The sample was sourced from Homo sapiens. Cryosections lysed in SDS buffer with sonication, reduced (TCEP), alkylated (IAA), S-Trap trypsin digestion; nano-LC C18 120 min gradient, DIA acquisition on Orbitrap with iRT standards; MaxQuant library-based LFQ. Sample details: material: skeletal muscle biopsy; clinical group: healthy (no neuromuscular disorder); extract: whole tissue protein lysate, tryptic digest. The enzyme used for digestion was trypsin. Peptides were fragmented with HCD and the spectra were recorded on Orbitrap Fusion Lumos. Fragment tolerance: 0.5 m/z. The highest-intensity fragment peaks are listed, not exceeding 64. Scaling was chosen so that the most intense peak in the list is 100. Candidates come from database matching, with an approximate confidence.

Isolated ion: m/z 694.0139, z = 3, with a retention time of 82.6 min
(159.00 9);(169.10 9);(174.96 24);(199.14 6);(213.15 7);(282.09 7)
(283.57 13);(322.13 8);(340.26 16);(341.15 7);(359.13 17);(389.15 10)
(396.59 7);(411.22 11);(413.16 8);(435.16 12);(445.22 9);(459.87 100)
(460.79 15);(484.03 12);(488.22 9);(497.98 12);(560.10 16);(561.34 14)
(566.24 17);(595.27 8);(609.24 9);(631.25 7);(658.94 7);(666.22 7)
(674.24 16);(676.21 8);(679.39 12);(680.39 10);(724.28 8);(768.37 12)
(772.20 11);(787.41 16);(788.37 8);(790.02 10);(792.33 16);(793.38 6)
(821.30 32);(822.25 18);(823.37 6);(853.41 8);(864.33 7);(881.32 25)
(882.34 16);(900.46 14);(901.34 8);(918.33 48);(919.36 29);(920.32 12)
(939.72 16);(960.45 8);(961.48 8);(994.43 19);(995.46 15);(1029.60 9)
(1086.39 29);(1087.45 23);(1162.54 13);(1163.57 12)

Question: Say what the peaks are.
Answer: y8++ (459.87) | y8 (918.33) | y7 (821.30) | y10 (1086.39) | y8 isotope (919.36) | b8 (881.32) | a2 (174.96) | y10 isotope (1087.45) | b9 (994.43) | y7 isotope (822.25) | y3 (359.13) | y17++ (939.72) | b5 (560.10) | b8 isotope (882.34) | b11 (1162.54) | b9++ (497.98) | b7 (768.37) | y13+++ (484.03) | b11 isotope (1163.57) | y7++ (411.22) | y5 (609.24) | y6 (724.28) | a8 (853.41) | b3-H2O (282.09) | b6 (631.25) | b8-NH3 (864.33)

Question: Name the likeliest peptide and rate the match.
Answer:
- DSPFIAHILPAPPDCFPDK 0.99

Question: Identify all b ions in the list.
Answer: b5, b6, b7, b8, b9 and b11.

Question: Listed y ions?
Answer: y3, y5, y6, y7, y8, y10, y13 and y17.

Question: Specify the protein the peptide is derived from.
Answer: Filamin-C (FLNC, Q14315), residues 651 to 669.